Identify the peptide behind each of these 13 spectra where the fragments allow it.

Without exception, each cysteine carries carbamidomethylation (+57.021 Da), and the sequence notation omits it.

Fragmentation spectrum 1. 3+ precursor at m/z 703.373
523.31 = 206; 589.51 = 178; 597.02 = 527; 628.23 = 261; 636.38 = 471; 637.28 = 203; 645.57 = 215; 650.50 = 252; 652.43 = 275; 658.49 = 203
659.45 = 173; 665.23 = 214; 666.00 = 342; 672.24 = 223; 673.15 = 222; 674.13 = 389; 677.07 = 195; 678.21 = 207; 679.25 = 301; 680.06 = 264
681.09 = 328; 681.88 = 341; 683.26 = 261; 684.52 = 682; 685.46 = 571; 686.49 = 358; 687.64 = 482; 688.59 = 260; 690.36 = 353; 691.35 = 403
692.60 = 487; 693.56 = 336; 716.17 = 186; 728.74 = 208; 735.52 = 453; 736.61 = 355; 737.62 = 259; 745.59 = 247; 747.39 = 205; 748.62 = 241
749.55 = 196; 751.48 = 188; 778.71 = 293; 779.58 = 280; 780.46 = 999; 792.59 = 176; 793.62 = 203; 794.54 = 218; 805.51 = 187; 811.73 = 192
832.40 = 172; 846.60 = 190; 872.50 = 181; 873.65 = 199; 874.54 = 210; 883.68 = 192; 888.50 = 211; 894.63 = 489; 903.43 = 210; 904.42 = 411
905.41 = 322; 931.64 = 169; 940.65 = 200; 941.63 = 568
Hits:
  ILDYIKPDYVH[Oxidation]VLYQGR | 35%
  ILDYIKP[Oxidation]DYVHVLYQGR | 30%
What each peak is (first sequence): 523.31 [y4], 636.38 [y5], 637.28 [y5 isotope], 666.00 [y16^3], 681.88 [y11^2], 687.64 [b11^2], 735.52 [y6], 793.62 [b13^2 or y13-H2O^2], 888.50 [y7], 941.63 [y15^2]

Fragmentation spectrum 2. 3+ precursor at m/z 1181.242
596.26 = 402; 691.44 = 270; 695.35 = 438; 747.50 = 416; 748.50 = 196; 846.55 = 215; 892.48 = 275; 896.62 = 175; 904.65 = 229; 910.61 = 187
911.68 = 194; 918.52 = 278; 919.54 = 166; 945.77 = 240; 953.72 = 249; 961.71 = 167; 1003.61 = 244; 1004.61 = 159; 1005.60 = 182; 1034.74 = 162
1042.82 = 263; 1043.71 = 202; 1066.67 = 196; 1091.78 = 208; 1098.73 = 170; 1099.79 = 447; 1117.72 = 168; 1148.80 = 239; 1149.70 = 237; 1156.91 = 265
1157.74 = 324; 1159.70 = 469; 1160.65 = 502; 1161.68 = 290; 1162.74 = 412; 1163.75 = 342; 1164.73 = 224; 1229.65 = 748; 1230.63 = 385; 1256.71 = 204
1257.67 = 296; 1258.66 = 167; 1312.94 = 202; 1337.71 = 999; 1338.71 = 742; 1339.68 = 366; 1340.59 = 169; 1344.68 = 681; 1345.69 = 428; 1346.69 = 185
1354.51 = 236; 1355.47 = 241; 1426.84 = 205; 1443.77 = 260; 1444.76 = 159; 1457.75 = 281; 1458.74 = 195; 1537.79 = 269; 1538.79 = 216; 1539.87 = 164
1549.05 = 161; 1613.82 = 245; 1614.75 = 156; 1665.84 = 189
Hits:
  NPALITM[Dioxidation]FDRPTFSAGAVYIDPDVNISGTSPSR | 35%
What each peak is: 596.26 [b10^2], 691.44 [y7], 695.35 [b12^2], 892.48 [a8], 918.52 [y9], 919.54 [y9 isotope], 961.71 [b18^2], 1003.61 [y20^2], 1099.79 [b20^2], 1229.65 [y12], 1230.63 [y12 isotope], 1312.94 [b24^2], 1344.68 [y13], 1345.69 [y13 isotope], 1457.75 [y14], 1458.74 [y14 isotope], 1549.05 [b29^2], 1665.84 [y31^2]

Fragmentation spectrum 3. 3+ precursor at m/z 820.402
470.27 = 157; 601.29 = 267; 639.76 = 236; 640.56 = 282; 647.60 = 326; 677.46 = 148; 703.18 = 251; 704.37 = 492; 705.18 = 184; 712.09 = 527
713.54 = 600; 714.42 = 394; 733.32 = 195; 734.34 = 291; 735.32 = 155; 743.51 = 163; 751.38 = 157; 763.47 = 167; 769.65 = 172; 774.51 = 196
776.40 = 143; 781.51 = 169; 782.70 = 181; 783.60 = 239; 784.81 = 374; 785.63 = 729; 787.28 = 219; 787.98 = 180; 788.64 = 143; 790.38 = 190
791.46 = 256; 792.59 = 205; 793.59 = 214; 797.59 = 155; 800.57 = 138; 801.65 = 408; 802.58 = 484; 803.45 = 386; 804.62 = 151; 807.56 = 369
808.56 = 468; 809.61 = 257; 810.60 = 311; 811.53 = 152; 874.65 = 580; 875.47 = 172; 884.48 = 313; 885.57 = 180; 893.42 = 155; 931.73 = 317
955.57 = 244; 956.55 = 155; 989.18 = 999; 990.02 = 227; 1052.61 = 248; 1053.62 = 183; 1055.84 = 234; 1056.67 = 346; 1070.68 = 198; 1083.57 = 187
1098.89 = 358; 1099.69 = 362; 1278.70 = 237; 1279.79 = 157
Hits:
  VYGYNN[Deamidated]IPDEPIQAGLIMGTHR | 70%
  VYGYN[Deamidated]NIPDEPIQAGLIMGTHR | 20%
What each peak is (first sequence): 470.27 [y4], 601.29 [y5], 647.60 [y12^2], 712.09 [y13^2], 733.32 [y20^3], 769.65 [y14^2], 788.64 [b14^2], 874.65 [y16^2], 884.48 [y8], 885.57 [y8 isotope], 931.73 [y17^2], 955.57 [y9], 956.55 [y9 isotope], 989.18 [y18^2], 1070.68 [y19^2], 1083.57 [y10], 1098.89 [y20^2]

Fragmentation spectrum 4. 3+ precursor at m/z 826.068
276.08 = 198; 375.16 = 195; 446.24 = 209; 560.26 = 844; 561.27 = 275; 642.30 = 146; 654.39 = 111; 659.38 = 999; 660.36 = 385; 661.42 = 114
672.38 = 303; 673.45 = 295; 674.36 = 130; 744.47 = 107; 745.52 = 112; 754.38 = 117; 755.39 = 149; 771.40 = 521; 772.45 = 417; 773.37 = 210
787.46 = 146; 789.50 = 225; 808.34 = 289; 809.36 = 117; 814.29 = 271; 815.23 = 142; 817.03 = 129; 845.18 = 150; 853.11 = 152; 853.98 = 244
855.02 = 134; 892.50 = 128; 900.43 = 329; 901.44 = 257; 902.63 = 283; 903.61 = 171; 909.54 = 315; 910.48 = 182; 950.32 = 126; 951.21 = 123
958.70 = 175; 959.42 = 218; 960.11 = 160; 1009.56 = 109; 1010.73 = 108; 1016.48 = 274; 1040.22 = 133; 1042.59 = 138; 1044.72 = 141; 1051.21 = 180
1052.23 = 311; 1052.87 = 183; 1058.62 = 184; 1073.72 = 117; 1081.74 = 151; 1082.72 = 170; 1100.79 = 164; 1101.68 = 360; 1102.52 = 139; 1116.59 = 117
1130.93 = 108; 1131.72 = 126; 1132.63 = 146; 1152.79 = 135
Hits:
  VDTGSVLVESAGETM[Oxidation]N[Ammonia-loss]NIVDAVTR | 35%
  VDTGSVLVESAGETM[Oxidation]NN[Ammonia-loss]IVDAVTR | 35%
What each peak is (first sequence): 276.08 [y2], 375.16 [y3], 446.24 [y4], 561.27 [y5], 642.30 [y6-H2O], 660.36 [y6], 661.42 [y6 isotope], 672.38 [b7], 745.52 [y14^2], 755.39 [y7-H2O], 771.40 [b8], 900.43 [b9], 958.70 [b19^2], 959.42 [y18^2], 1042.59 [b21-H2O^2], 1058.62 [b11], 1131.72 [y22^2]

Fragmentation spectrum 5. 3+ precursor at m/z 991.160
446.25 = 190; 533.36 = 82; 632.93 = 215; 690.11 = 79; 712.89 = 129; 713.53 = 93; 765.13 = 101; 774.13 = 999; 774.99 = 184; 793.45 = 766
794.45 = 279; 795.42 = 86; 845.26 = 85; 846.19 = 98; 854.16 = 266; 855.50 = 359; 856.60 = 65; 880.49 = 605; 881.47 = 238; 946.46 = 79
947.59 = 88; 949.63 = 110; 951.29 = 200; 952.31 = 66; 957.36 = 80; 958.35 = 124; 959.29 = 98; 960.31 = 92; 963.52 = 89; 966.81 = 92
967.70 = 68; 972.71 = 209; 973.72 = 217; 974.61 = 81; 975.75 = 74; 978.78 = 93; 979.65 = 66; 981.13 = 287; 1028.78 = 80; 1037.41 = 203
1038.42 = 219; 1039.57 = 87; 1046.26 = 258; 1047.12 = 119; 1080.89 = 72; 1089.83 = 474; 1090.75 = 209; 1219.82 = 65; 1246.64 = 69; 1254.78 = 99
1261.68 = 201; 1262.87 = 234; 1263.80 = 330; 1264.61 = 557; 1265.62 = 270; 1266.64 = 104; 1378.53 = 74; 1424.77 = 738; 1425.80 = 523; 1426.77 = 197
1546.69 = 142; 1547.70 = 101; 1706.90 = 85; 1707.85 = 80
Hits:
  GGAFIGLNPIHALYPANPESASPYSPSSR via the M+1 peak | 90%
Calculated mass: 2969.4672 Da; Matched intensity: 68%; Order not fixed by the main ion series: G1-H11, A12-L13, P15-A16, P18-E19, P23-Y24, S25-R29
What each peak is: 446.25 [y4 or b5], 533.36 [y5], 632.93 [y12^2], 690.11 [y13^2], 712.89 [b14^2], 774.13 [y15^2], 793.45 [y7], 794.45 [y7 isotope], 854.16 [b17^2], 855.50 [y16^2], 880.49 [y8], 881.47 [y8 isotope], 947.59 [y18^2], 951.29 [y9], 952.31 [y9 isotope], 966.81 [b19^2], 1038.42 [y10], 1039.57 [y10 isotope], 1046.26 [b21^2], 1089.83 [b22^2], 1219.82 [b24^2], 1246.64 [y12-H2O], 1261.68 [b13], 1264.61 [y12], 1265.62 [y12 isotope], 1378.53 [y13], 1424.77 [b14], 1425.80 [b14 isotope], 1546.69 [y15], 1547.70 [y15 isotope], 1706.90 [b17], 1707.85 [b17 isotope]

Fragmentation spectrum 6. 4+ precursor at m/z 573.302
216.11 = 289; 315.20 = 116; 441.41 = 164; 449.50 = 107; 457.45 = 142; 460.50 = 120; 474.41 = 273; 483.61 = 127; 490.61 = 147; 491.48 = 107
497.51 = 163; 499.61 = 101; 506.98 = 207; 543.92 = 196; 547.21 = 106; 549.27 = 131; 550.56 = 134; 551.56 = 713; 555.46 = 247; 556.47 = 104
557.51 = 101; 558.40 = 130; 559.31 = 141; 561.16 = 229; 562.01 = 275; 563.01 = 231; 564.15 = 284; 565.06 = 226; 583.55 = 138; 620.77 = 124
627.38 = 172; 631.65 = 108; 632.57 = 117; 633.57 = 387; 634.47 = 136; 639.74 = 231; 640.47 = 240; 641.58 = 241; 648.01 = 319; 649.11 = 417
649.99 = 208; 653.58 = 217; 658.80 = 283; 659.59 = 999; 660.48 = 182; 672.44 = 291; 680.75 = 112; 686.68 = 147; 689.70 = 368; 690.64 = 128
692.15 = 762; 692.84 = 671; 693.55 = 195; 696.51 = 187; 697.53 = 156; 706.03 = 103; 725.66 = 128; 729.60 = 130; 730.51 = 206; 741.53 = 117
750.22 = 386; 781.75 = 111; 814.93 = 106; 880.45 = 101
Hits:
  TNVPHIFAIGDIVGQPM[Dioxidation]LAHK | 80%
What each peak is: 216.11 [b2], 315.20 [b3], 497.51 [b9^2], 549.27 [b5], 583.55 [b11^2], 620.77 [y11^2], 649.11 [y12^2], 659.59 [y18^3], 689.70 [b13^2], 692.84 [y19^3], 706.03 [y13^2], 741.53 [y14^2], 814.93 [y15^2], 880.45 [b8]

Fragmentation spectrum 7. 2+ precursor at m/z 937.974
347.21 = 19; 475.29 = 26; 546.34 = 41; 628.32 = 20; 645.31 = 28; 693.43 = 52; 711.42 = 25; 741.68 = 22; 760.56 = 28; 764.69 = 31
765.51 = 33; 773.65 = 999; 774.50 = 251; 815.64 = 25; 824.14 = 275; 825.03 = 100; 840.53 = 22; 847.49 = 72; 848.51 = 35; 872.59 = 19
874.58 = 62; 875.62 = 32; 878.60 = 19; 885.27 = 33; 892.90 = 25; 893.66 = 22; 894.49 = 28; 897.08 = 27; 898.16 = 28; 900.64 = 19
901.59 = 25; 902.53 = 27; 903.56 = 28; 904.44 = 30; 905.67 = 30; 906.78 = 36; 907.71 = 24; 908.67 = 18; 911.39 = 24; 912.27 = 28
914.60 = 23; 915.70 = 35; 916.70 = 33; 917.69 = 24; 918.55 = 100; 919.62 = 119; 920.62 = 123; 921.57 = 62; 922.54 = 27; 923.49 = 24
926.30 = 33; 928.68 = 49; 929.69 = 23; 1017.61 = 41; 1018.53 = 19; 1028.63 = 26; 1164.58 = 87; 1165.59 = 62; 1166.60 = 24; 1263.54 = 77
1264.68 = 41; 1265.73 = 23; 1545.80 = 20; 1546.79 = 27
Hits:
  Q[Deamidated]VTPGQVM[Oxidation]VASDVAQLSK | 90%
  QVTPGQ[Deamidated]VM[Oxidation]VASDVAQLSK | 10%
Calculated mass: 1873.9455 Da; Matched intensity: 52%; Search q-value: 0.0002; Order not fixed by the main ion series: Q1-V2, P4-V7, L16-K18
What each peak is (first sequence): 347.21 [y3], 475.29 [y4], 546.34 [y5], 628.32 [y6-NH3], 645.31 [y6], 693.43 [b7-H2O], 711.42 [b7], 760.56 [y7], 773.65 [y15^2], 824.14 [y16^2], 840.53 [b8-H2O], 847.49 [y8], 848.51 [y8 isotope], 918.55 [y9], 1017.61 [y10], 1018.53 [y10 isotope], 1028.63 [b10], 1164.58 [y11], 1165.59 [y11 isotope], 1545.80 [y15]

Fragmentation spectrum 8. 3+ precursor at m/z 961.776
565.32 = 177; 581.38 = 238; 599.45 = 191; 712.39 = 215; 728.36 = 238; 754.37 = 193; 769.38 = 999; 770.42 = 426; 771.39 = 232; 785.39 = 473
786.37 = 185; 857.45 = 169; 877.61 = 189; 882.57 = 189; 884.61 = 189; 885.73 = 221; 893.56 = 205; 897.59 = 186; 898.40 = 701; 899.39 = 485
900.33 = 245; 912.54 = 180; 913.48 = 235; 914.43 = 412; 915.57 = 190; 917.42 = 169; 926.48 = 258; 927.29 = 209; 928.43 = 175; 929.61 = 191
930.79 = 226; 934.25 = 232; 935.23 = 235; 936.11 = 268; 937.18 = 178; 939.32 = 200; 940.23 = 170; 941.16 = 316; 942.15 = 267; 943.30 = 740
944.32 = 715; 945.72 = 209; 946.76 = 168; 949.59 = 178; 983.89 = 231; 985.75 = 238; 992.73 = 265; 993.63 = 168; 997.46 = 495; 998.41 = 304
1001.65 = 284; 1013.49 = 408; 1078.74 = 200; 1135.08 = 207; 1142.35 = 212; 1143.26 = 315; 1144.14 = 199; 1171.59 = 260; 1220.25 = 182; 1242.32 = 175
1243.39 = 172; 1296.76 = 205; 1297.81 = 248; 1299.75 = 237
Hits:
  EGVITVEEGSGLENELDVVEGM[Dioxidation]QFDR | 40%
What each peak is: 565.32 [y4], 581.38 [b6-H2O], 599.45 [b6], 728.36 [y5], 785.39 [y6], 786.37 [y6 isotope], 857.45 [b8], 877.61 [b17-H2O^2], 913.48 [y15^2], 914.43 [y7], 915.57 [y7 isotope], 936.11 [b18^2], 985.75 [b19^2 or y17^2], 1013.49 [y8], 1078.74 [b21^2 or y19^2], 1143.26 [y20^2], 1171.59 [b12], 1297.81 [b24^2], 1299.75 [y23^2]

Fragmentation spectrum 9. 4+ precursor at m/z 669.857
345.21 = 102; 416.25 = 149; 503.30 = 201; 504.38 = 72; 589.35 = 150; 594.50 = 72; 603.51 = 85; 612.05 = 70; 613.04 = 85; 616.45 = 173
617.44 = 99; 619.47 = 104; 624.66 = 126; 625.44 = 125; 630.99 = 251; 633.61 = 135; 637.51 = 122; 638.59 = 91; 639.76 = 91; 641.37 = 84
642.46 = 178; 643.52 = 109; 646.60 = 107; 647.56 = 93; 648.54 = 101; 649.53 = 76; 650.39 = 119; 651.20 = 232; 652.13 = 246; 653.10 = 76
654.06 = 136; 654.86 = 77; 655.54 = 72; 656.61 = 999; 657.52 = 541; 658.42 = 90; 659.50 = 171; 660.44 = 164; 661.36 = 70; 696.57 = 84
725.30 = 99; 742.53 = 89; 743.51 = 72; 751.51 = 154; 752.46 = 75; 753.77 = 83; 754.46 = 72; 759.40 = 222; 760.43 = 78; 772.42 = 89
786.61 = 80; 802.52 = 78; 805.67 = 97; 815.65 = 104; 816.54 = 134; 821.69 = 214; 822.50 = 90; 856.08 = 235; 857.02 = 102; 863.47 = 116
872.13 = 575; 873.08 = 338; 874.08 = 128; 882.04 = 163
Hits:
  VGDFAVAVGNPFGLGQTATSGIISALGR via the M+1 peak | 90%
Calculated mass: 2674.4079 Da; Matched intensity: 14%; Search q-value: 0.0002; Order not fixed by the main ion series: V1-V6, A7-V8, G9-F12, G13-S20, G21-I22, L26-R28
What each peak is: 345.21 [y3], 416.25 [y4], 503.30 [y5], 504.38 [y5 isotope], 589.35 [b6], 616.45 [y6], 751.51 [y16^2], 759.40 [b8], 760.43 [b8 isotope], 786.61 [y8]

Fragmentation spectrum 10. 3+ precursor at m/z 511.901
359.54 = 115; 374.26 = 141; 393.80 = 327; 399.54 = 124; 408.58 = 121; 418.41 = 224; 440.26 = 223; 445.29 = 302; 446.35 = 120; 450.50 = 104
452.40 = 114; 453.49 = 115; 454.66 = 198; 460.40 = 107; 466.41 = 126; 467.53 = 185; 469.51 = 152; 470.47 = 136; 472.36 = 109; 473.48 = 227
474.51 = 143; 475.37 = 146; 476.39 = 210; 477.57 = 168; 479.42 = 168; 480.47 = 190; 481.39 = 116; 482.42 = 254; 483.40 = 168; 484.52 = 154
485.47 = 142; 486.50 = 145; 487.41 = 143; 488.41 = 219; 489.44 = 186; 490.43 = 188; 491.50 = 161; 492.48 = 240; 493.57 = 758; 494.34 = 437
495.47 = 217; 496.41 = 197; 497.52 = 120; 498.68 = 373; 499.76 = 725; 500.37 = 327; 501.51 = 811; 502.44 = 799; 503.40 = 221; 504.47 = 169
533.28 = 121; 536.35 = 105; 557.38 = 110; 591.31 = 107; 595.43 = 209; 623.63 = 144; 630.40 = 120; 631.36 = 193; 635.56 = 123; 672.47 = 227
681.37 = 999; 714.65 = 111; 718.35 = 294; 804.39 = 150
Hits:
  DGN[Deamidated]GDRAESWAVGAK | 98%
Calculated mass: 1532.6855 Da; Matched intensity: 17%; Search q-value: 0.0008; Order not fixed by the main ion series: D1-G2, N3-G4, D5-E8, G13-K15
What each peak is: 374.26 [y4], 445.29 [y5], 446.35 [y5 isotope], 452.40 [b9^2], 595.43 [y11^2], 630.40 [b12^2], 631.36 [y6], 681.37 [y13^2], 718.35 [y7]

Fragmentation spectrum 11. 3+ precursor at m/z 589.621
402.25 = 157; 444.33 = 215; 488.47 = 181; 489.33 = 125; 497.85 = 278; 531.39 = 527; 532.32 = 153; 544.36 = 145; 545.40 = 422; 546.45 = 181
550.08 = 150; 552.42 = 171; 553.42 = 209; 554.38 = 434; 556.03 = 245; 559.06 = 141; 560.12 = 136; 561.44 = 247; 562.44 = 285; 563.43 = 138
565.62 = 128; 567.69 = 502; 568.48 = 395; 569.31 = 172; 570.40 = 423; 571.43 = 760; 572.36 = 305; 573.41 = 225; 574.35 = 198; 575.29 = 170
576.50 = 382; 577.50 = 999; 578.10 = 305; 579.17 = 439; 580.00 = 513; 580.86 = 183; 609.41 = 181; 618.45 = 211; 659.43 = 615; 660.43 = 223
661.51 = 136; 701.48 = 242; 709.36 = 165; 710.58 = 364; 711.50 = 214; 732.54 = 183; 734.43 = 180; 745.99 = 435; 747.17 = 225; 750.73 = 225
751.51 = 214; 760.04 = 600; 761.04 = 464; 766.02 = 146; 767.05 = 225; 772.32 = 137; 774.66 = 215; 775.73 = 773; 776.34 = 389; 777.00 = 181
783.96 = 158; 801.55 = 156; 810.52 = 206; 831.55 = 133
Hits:
  NTSDKDMSDLQSLIAK via the M+1 peak | 85%
Calculated mass: 1764.8564 Da; Matched intensity: 23%; Order not fixed by the main ion series: N1-T2, D4-D6, M7-D9, S12-A15
What each peak is: 444.33 [y4 or y8^2], 497.85 [b9^2], 531.39 [y5], 532.32 [y5 isotope], 553.42 [y10^2], 554.38 [b10^2], 618.45 [b11^2], 659.43 [y6], 660.43 [y6 isotope], 732.54 [y13^2], 772.32 [y7], 775.73 [y14^2], 810.52 [b15^2]

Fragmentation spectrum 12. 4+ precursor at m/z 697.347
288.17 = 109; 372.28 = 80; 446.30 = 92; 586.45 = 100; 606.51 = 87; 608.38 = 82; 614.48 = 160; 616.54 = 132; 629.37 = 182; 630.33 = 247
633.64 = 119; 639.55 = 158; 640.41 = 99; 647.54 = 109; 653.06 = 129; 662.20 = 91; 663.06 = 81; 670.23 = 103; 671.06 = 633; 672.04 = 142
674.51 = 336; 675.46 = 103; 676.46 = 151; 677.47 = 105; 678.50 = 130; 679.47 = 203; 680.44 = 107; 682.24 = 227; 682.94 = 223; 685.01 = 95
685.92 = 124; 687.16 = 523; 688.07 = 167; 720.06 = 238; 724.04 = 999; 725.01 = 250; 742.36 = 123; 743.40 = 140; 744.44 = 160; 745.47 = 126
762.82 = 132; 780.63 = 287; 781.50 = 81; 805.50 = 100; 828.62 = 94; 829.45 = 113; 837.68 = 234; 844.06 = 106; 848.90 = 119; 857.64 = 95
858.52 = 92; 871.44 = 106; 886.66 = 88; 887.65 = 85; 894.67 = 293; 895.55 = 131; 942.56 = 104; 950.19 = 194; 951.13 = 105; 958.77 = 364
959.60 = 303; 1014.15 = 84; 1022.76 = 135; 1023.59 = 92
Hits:
  LQ[Deamidated]MQQLQQNNIVYFDLDKYDIR | 30%
  LQMQ[Deamidated]QLQQNNIVYFDLDKYDIR | 25%
  LQMQQ[Deamidated]LQQNNIVYFDLDKYDIR | 25%
  LQMQQLQ[Deamidated]QNNIVYFDLDKYDIR | 10%
What each peak is (first sequence): 288.17 [y2], 372.28 [b6^2], 630.33 [b5], 671.06 [b11^2], 674.51 [y10^2], 724.04 [y11^2], 743.40 [b6], 780.63 [y12^2], 837.68 [y13^2], 871.44 [b7], 894.67 [y14^2], 958.77 [y15^2], 1022.76 [y16^2]

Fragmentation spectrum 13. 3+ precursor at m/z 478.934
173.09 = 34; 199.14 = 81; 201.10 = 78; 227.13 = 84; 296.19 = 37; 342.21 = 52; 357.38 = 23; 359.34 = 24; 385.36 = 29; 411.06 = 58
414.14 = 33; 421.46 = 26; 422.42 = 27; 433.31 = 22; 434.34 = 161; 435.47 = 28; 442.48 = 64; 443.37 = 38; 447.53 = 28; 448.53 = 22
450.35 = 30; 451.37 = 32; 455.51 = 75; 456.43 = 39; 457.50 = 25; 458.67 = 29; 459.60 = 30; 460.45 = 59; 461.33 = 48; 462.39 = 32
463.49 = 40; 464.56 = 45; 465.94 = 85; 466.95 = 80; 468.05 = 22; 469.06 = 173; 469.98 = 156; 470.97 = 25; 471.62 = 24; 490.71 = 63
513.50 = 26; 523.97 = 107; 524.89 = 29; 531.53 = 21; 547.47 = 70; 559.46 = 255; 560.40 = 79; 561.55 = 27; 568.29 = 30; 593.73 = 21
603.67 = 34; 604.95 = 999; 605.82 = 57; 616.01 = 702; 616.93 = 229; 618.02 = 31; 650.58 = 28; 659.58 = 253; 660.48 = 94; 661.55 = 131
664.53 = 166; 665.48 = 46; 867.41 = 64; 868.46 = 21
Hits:
  ILDIIPESLHQ[Deamidated]R | 90%
Calculated mass: 1433.7878 Da; Matched intensity: 30%; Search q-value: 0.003; Order not fixed by the main ion series: P6-R12
What each peak is: 199.14 [a2], 227.13 [b2], 342.21 [b3], 434.34 [y7^2], 547.47 [y9^2], 568.29 [b5], 604.95 [y10^2], 661.55 [y11^2], 867.41 [y7], 868.46 [y7 isotope]

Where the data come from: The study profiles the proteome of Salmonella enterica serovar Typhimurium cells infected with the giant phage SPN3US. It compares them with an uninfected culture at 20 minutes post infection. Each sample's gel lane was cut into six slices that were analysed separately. Proteins were proteolysed with trypsin. The instrument in this experiment was LTQ Orbitrap Velos. Low-resolution MS/MS; allow 0.5 m/z on fragment masses.